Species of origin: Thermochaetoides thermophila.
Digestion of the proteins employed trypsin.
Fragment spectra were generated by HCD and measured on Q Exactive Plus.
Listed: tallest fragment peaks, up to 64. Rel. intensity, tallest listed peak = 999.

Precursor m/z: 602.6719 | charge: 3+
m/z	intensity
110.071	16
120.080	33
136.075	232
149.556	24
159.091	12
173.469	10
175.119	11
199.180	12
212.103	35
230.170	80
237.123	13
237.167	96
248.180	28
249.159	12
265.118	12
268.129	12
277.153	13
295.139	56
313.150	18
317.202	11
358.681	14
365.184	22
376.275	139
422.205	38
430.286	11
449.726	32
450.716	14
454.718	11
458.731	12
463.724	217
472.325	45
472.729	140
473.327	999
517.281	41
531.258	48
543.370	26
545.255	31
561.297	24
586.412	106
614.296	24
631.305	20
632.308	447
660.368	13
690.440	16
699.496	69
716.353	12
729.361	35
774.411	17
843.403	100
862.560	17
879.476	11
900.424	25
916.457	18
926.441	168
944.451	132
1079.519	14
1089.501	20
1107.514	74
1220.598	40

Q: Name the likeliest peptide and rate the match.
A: [TMT6plex]-SAEDPNTYLIPK[TMT6plex]
Chance of being right: 0.99

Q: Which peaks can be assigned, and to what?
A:
  376.275 y1
  473.327 y2
  237.167 y2++
  586.412 y3
  699.496 y4
  862.560 y5
  317.202 b1
  517.281 b3
  632.308 b4
  729.361 b5
  843.403 b6
  944.451 b7
  1107.514 b8
  1220.598 b9
  614.296 b4-H2O
  926.441 b7-H2O
  1089.501 b8-H2O
  916.457 a7
  1079.519 a8
  212.103 int PN
  237.123 int TY-CO
  249.159 int YL-CO
  265.118 int TY
  277.153 int YL
  295.139 int PNT-H2O
  313.150 int PNT
  136.075 Imm-Y
  230.170 whole tag

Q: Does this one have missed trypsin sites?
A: None present.

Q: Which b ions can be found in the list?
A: b1, b3, b4, b5, b6, b7, b8 and b9.

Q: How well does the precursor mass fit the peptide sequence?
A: Theoretical m/z 602.6732; mass error -2.1 ppm.

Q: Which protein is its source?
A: Pentafunctional AROM polypeptide (CTHT_0008860, G0S061, Chaetomium thermophilum), residues 625 to 636.